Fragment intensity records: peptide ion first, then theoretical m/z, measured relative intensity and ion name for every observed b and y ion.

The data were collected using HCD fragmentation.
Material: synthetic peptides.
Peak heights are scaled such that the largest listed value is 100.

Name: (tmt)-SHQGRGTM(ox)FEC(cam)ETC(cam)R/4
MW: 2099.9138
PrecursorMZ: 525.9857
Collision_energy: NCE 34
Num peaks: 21
175.119 38 y1
227.634 13 b2^2+
291.664 9 b3^2+
317.202 8 b1
318.509 23 b7^3+
320.174 4 b4^2+
335.150 18 y2
367.520 43 b8^3+
398.225 6 b5^2+
426.736 3 b6^2+
436.197 55 y3
454.261 24 b2
477.259 71 b7^2+
550.777 100 b8^2+
565.240 46 y4
582.320 3 b3
624.311 22 b9^2+
688.833 13 b10^2+
725.271 97 y5
854.313 16 y6
1001.382 5 y7

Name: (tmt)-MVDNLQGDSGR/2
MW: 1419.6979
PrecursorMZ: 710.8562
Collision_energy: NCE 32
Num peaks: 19
175.119 24 y1
232.140 3 y2
319.172 100 y3
361.211 28 b1
434.199 4 y4
460.279 15 b2
491.221 7 y5
575.306 59 b3
619.279 4 y6
689.349 30 b4
732.363 4 y7
802.433 20 b5
846.406 58 y8
930.492 16 b6
961.433 18 y9
1060.502 25 y10
1102.540 63 b8
1189.572 5 b9
1246.594 9 b10

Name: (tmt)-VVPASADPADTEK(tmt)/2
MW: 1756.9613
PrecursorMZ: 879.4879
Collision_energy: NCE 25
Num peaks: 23
329.239 35 b1
376.276 14 y1
428.307 100 b2
505.318 3 y2
525.360 2 b3
596.397 6 b4
606.366 28 y3
665.838 13 y11^2+
683.429 5 b5
715.372 11 y12^2+
721.393 4 y4
754.466 5 b6
869.493 75 b7
889.483 94 y6
1004.510 8 y7
1037.583 2 b9
1075.547 5 y8
1152.610 18 b10
1162.579 6 y9
1233.616 3 y10
1330.669 80 y11
1382.700 5 b12
1429.737 15 y12

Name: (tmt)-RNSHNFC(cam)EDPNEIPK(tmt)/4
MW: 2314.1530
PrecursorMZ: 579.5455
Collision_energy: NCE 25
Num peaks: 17
237.168 23 y2^2+
293.710 1 y3^2+
376.276 5 y1
463.877 4 b9^3+
473.328 100 y2
496.228 2 b10^3+
534.242 10 b11^3+
573.277 1 b7^2+
577.257 31 b12^3+
586.413 2 y3
637.799 2 b8^2+
695.312 40 b9^2+
743.838 4 b10^2+
800.860 19 b11^2+
865.381 71 b12^2+
908.430 1 y13^2+
921.923 10 b13^2+

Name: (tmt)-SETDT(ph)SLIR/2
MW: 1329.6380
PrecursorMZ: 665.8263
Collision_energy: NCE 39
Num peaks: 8
175.119 100 y1
288.203 15 y2
317.202 16 b1
401.287 8 y3
446.245 25 b2
488.319 35 y4
547.292 10 b3
662.319 43 b4

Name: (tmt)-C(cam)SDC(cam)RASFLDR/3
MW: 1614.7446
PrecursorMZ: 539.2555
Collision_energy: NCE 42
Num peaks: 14
175.119 100 y1
290.146 6 y2
390.201 13 b1
403.230 7 y3
477.233 9 b2
512.753 56 y8^2+
533.734 13 b7^2+
550.298 8 y4
592.260 64 b3
607.268 7 b8^2+
637.330 16 y5
708.367 29 y6
721.324 8 b10^2+
752.290 4 b4